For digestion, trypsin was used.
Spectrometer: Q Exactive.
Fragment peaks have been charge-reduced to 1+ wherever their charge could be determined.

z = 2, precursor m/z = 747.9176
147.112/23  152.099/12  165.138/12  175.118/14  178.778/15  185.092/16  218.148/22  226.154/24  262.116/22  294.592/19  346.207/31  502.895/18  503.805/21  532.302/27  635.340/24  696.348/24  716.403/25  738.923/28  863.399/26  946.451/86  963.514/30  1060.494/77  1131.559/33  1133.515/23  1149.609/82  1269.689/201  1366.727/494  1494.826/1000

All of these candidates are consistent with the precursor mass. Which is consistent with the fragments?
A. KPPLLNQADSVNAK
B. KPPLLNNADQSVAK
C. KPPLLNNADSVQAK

C
Matched b and y ions: 7 for A, 9 for B and 11 for C.

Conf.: very strong
Peak identities: 147.11 (y_1 +K), 218.15 (y_2 +A), 346.21 (y_3 +Q), 532.30 (y_5 +SV), 946.45 (y_9), 1269.69 (y_12 +PLL), 635.34 (y_12(2+)), 1366.73 (y_13 +P), 226.15 (b_2 +KP), 963.51 (b_9), 1149.61 (b_11 +SV), 1494.83 (parent)